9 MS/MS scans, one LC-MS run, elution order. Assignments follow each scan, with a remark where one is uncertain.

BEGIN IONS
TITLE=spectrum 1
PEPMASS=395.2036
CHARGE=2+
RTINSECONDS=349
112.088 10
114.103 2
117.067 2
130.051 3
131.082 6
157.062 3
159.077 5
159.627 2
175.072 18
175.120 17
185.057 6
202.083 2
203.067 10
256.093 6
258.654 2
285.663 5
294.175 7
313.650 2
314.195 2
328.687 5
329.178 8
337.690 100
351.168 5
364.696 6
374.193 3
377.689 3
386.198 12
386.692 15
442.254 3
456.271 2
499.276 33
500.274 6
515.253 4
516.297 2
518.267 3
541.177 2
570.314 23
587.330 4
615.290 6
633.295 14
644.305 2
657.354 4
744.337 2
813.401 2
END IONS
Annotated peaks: 175.12 -> y1 | 516.30 -> y4 | 258.65 -> y4++ | 587.33 -> y5 | 294.18 -> y5++ | 337.69 -> y6++ | 203.07 -> b2 | 615.29 -> b6 | 314.20 -> y2-NH3 | 442.25 -> y3-NH3 | 499.28 -> y4-NH3 | 570.31 -> y5-NH3 | 285.66 -> y5-NH3++ | 657.35 -> y6-NH3 | 328.69 -> y6-H2O++ | 329.18 -> y6-NH3++ | 185.06 -> b2-H2O | 256.09 -> b3-H2O | 175.07 -> a2 | 386.20 -> parent-H2O++ | 386.69 -> parent-NH3++ | 131.08 -> int SA-CO | 159.08 -> int SA | 112.09 -> imm. R-NH3
Possible sequences: {"DSAGQRR": "fair, 70%", "other": "speculative, 30%"}

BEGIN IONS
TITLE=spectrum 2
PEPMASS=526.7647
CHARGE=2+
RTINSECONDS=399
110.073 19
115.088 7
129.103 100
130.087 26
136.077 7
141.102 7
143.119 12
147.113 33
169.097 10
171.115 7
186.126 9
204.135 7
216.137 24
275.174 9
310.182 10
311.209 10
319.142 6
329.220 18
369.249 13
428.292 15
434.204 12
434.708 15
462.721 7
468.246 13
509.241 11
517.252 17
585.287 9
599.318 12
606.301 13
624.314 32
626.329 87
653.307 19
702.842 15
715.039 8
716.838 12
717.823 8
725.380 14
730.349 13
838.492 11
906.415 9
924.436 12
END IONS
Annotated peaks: no ion series assigned
Possible sequences: none found

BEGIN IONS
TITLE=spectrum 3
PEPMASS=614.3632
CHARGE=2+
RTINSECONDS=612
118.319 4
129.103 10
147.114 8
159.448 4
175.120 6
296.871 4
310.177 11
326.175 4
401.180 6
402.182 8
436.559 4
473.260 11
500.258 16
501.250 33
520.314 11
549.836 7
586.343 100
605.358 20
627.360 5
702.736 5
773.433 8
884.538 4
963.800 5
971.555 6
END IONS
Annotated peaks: no ion series assigned
Possible sequences: no confident match

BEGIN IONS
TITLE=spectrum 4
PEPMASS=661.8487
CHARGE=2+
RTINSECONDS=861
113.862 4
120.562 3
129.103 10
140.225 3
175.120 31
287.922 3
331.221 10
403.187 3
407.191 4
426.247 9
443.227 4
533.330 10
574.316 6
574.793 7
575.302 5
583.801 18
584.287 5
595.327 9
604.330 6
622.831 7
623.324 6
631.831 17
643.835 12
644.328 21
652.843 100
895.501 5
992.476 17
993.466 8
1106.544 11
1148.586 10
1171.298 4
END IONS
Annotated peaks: no ion series assigned
Possible sequences: not identified

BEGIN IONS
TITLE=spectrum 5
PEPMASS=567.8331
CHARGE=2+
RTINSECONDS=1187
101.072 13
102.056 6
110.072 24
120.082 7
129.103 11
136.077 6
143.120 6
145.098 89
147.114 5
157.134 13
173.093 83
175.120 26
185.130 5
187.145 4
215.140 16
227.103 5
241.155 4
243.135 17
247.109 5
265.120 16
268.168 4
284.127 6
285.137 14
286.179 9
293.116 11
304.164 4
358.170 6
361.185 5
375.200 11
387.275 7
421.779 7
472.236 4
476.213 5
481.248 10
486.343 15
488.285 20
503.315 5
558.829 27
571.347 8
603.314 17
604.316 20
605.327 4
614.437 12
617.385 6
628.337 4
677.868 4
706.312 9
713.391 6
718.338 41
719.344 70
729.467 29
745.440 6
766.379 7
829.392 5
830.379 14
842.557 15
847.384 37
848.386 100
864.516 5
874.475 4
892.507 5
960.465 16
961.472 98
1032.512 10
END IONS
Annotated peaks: 175.12 -> y1 | 387.28 -> y3 | 486.34 -> y4 | 614.44 -> y5 | 729.47 -> y6 | 842.56 -> y7 | 421.78 -> y7++ | 503.32 -> y8++ | 293.12 -> b2 | 102.06 -> a1 | 265.12 -> a2 | 558.83 -> parent-H2O++ | 136.08 -> imm. Y
Possible sequences: {"EYIDKVLVR": "firm, 98%"}
Backbone bonds with an ion: 7 of 8

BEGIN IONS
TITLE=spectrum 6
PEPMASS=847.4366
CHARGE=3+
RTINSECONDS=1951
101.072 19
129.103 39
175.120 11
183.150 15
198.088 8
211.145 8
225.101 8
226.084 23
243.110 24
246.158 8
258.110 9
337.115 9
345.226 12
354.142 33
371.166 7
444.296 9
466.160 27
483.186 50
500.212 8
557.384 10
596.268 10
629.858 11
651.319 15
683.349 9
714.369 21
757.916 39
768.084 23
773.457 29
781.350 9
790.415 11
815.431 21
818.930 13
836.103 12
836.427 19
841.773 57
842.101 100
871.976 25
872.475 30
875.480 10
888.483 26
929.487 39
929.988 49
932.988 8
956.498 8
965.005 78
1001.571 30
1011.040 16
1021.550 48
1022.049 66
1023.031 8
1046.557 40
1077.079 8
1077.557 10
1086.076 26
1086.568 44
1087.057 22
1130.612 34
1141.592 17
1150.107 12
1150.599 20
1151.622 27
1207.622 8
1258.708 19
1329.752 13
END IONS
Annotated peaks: no ion series assigned
Possible sequences: not identified

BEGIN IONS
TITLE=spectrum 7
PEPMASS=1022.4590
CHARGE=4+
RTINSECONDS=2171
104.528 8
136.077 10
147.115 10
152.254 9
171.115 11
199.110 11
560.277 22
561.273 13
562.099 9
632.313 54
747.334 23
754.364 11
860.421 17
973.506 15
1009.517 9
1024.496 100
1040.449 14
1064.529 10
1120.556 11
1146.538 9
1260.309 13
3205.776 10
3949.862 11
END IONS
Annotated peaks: no ion series assigned
Possible sequences: not identified

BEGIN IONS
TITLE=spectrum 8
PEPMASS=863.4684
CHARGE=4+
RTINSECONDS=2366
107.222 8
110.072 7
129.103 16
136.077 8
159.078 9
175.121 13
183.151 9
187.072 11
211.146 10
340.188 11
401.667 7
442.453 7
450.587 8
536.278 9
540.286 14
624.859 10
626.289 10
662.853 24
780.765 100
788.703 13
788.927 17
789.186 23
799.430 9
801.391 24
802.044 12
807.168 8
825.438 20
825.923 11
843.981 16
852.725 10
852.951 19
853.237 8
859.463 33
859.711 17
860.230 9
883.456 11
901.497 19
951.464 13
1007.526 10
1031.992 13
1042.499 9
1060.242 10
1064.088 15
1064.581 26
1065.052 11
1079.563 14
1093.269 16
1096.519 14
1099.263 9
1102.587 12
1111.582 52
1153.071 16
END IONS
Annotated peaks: 175.12 -> y1 | 624.86 -> y11++ | 843.98 -> y15++ | 901.50 -> y16++ | 1064.09 -> y19++ | 780.77 -> y21+++ | 1111.58 -> b10 | 662.85 -> b12++ | 825.44 -> b15++ | 340.19 -> int LPE | 1064.58 -> y19++ 13C
Possible sequences: {"VAELRQEVADGRPLDDVLPETFAIVREASVR": "tentative, 60%", "other": "tentative, 40%"}

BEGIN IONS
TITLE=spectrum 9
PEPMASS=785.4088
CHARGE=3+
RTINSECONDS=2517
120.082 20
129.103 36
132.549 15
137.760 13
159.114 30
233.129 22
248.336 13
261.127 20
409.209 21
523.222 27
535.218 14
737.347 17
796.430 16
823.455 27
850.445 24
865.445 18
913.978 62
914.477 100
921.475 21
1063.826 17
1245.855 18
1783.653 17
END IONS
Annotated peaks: 409.21 -> y3 | 737.35 -> y6 | 850.45 -> y7 | 921.48 -> y8 | 823.46 -> y15++ | 129.10 -> y1-H2O | 159.11 -> a2 | 523.22 -> int PYFD | 120.08 -> imm. F
Possible sequences: {"SVPYFDPKLDVTAAIQAEFDK": "good, 90%"}
Backbone bonds with an ion: 5 of 20

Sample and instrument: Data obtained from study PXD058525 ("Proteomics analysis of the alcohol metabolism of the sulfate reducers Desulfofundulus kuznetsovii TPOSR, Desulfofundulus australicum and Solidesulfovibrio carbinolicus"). The sample: material: cells; genotype: wild type; treatment: electron donor: ethanol; dose: 20 mM; medium: sulfate basal medium with cobalt and vitamin B12; time: mid-exponential phase. Digest: trypsin. Fragment spectra were generated by HCD and measured on Orbitrap Exploris 480.